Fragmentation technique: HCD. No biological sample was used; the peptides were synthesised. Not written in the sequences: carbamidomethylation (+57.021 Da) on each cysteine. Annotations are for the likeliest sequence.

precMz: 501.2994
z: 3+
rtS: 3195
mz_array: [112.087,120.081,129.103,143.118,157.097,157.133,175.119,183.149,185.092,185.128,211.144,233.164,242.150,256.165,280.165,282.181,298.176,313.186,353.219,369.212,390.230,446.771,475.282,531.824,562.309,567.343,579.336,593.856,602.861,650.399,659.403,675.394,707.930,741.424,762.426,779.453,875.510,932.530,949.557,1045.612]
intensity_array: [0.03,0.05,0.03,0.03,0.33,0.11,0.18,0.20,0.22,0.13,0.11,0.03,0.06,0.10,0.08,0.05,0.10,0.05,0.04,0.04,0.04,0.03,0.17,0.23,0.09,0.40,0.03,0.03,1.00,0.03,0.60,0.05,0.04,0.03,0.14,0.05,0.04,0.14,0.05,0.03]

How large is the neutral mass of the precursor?
Neutral mass: 1500.876 Da; formula: (m/z − 1.00728) × 3.

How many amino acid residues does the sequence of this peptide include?
Peptide length = 14 residues.

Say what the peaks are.
- 175.119: y1 +R
- 579.336: y4 +FTR
- 779.453: y6 +SL
- 390.230: y6(2+)
- 446.771: y7(2+) +L
- 949.557: y8 +G
- 475.282: y8(2+)
- 531.824: y9(2+) +L
- 567.343: y10(2+) +A
- 602.861: y11(2+) +A
- 659.403: y12(2+) +L
- 707.930: y13(2+) +P
- 185.092: b2 +SP
- 298.176: b3 +L
- 369.212: b4 +A
- 562.309: y4-NH3
- 675.394: y5-NH3
- 762.426: y6-NH3
- 875.510: y7-NH3
- 932.530: y8-NH3
- 1045.612: y9-NH3
- 593.856: y11-H2O(2+)
- 650.399: y12-H2O(2+)
- 280.165: b3-H2O
- 157.097: a2
- 157.133: LA-CO internal
- 183.149: PL-CO internal
- 185.128: LA internal
- 211.144: PL internal
- 242.150: ALG internal
- 256.165: LAA internal
- 282.181: PLA internal
- 313.186: AALG internal
- 353.219: PLAA internal
- 112.087: imm R-NH3
- 120.081: imm F

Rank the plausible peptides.
#1 SPLAALGLSLFTRR (99%)

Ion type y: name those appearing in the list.
y1, y4, y6, y7, y8, y9, y10, y11, y12 and y13.

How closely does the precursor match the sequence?
The expected m/z is 501.2998, making the error -0.8 ppm.

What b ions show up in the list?
b2, b3 and b4.

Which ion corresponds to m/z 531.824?
Ion y9(2+) is the peak at m/z 531.824: the last 9 residues (LGLSLFTRR), charge 2+.